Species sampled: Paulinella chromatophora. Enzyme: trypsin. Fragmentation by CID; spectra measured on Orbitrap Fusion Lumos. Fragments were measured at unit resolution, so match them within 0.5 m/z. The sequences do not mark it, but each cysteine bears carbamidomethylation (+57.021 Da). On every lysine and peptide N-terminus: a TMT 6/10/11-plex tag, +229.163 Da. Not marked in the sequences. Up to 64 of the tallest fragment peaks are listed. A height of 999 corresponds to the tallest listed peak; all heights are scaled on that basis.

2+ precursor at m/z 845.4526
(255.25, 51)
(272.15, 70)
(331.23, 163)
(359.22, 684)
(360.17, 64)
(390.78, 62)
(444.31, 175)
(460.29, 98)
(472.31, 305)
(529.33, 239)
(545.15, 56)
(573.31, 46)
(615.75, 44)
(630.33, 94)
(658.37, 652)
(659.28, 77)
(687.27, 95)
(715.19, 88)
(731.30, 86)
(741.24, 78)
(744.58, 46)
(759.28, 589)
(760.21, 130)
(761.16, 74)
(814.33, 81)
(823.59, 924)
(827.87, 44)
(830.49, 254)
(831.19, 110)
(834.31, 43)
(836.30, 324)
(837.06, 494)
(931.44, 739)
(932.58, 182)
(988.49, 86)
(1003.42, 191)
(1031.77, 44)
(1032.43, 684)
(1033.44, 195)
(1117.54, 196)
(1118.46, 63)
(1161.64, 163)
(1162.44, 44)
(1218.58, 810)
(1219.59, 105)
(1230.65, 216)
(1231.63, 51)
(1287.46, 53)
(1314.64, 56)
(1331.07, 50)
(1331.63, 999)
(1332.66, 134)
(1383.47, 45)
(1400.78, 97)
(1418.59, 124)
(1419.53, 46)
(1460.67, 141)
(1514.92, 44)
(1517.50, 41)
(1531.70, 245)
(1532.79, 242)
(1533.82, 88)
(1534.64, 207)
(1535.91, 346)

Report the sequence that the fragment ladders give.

Precursor neutral mass is 1688.891 Da (m/z 845.4526, charge state 2+).

y series, C-terminal residue first, counted from water plus a proton (19.018):
y2 272.15: +253.13 = a gap that fits P + R (order open)
y4 460.29: +188.14 = a gap that fits G + M, or S + T (order open)
y5 573.31: +113.02 = L/I
y6 687.27: +113.96 = N
y7 834.31: +147.04 = F
y8 931.44: +97.13 = P
y9 1032.43: +100.99 = T
y10 1161.64: +129.21 = E
y11 1218.58: +56.94 = G
y12 1331.63: +113.05 = L/I
Last y ion to whole peptide (MH+): 358.27 = E with the terminal +229.16

With a proton (1.007) as the starting point, the b ladder from the N-terminus reads:
b2 472.31: +471.30 = a gap that fits E + L/I, or N + Q, after taking off the terminal +229.16 (order open)
b3 529.33: +57.02 = G
b4 658.37: +129.04 = E
b5 759.28: +100.91 = T
b7 1003.42: +244.14 = a gap that fits D + E, or F + P, or L/I + M, or M(+15.99) + P (order open)
b8 1117.54: +114.12 = N
b9 1230.65: +113.11 = L/I
b11 1418.59: +187.94 = a gap that fits G + M, or S + T (order open)
Spacing between the final b ion and MH+ minus water: 253.30 = a gap that fits P + R (order open)

Together the steps give ELGETPFNL[gap 187.94][gap 253.13], with each open stretch written as its mass. L = Leu or Ile.

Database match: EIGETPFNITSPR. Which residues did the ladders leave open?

The gap of 187.94 is TS, calculated 188.080.
The gap of 253.13 is PR, calculated 253.154.
Whole peptide: calculated 1688.894 Da, measured 1688.891.

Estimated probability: 99%
Explained peaks:
* 255.25 = y2-NH3
* 272.15 = y2
* 331.23 = a1
* 359.22 = b1 or y3
* 444.31 = a2
* 460.29 = y4
* 472.31 = b2
* 529.33 = b3
* 573.31 = y5
* 630.33 = a4
* 658.37 = b4
* 659.28 = b4 isotope
* 687.27 = y6
* 731.30 = a5
* 741.24 = b5-H2O
* 759.28 = b5
* 760.21 = b5 isotope
* 834.31 = y7
* 836.30 = parent-H2O++
* 931.44 = y8
* 932.58 = y8 isotope
* 1003.42 = b7
* 1032.43 = y9
* 1033.44 = y9 isotope
* 1117.54 = b8
* 1118.46 = b8 isotope
* 1161.64 = y10
* 1218.58 = y11
* 1219.59 = y11 isotope
* 1230.65 = b9
* 1231.63 = b9 isotope
* 1331.63 = y12
* 1332.66 = y12 isotope
* 1400.78 = b11-H2O
* 1418.59 = b11
* 1419.53 = b11 isotope